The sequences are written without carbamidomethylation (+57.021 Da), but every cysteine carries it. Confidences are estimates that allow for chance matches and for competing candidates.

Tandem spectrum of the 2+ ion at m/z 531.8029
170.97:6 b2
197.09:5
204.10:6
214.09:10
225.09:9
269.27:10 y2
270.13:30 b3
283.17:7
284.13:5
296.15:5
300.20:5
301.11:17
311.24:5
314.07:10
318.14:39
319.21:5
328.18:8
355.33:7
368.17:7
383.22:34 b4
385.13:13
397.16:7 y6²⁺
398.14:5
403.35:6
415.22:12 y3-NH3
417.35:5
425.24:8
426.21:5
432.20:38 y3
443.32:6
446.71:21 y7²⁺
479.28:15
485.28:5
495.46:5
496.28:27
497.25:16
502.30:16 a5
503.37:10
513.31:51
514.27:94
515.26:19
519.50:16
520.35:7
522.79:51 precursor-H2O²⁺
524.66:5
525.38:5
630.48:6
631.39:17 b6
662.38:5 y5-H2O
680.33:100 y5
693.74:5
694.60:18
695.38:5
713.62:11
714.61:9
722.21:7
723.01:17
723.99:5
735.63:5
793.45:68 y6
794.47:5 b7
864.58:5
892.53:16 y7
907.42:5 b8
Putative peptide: GLVLFTYLH 99%
Modified residues: none | Calculated monoisotopic mass: 1061.5910 Da | Share of listed intensity explained: 44% | Bond coverage: 6 of 8 | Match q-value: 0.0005 | Source protein: Alanine dehydrogenase (ald, Q08352) | Observed mass: 1061.591 Da | Order not fixed by the main ion series: G1-L2, F5-T6

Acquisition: The sample material stems from Bacillus subtilis subsp. subtilis str. 168. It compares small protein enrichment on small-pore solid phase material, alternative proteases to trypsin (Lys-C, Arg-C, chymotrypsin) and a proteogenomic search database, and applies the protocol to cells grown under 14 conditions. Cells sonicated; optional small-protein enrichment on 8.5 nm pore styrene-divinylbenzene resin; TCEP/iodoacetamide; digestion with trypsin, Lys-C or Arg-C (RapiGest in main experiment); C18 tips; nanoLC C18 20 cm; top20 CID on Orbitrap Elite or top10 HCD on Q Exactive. The sample: strain: 168 trp+; material: cells; extract: trypsin digest; method: LTQ Orbitrap Elite, CID. The peptides come from proteins digested with trypsin. The fragments were produced by CID. Fragment masses are of low resolution, good to about 0.5 m/z.